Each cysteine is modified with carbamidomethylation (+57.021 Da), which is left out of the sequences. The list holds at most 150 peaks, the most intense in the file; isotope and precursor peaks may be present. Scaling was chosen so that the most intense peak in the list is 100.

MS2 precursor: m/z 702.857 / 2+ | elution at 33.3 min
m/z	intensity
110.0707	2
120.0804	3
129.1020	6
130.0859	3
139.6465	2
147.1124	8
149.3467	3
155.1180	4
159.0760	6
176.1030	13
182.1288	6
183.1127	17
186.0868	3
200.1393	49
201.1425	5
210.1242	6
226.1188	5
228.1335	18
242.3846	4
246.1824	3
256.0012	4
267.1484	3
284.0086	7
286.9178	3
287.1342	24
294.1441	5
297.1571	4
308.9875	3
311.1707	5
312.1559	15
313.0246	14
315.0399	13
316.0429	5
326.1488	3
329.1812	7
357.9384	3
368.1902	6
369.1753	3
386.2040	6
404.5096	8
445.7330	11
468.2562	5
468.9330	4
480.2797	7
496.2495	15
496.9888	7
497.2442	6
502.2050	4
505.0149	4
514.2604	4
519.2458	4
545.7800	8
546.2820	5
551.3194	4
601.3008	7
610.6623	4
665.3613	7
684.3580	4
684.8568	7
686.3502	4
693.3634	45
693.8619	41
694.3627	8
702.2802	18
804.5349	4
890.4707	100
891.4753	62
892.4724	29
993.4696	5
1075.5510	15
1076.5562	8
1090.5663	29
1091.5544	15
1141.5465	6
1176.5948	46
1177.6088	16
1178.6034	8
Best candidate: QVTGQPQNASFVK at M+1
Confidence: good, 90%
Elemental formula: C61H98N18O20; Explained intensity: 65%; Organism: Homo sapiens; Residues whose order the peaks leave open: Q1-V2, P6-Q7, S10-F11
Interpreted peaks: imm(F) (120.0804), y(1)-H2O (129.1020), y(1)-NH3 (130.0859), y(1) (147.1124), TG internal (159.0760), GQ internal (186.0868), a(2) (200.1393), a(2) isotope (201.1425), b(2)-H2O (210.1242), QP internal (226.1188), b(2) (228.1335), y(2) (246.1824), TGQ internal (287.1342), b(3)-H2O (311.1707), b(3)-NH3 (312.1559), b(3) (329.1812), b(4)-H2O (368.1902), b(4)-NH3 (369.1753), b(4) (386.2040), y(4) (480.2797), b(5)-H2O (496.2495), b(5) (514.2604), y(5) (551.3194), y(6) (665.3613), prec-H2O 2+ (693.3634), prec-H2O 2+ isotope (693.8619), prec-H2O 2+ 2nd isotope (694.3627), y(8) (890.4707), y(8) isotope (891.4753), y(8) 2nd isotope (892.4724), b(10)-H2O (993.4696), y(10) (1075.5510), y(10) isotope (1076.5562), y(11) (1176.5948)

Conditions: The sample was sourced from Homo sapiens. enzyme=trypsin. These are HCD spectra.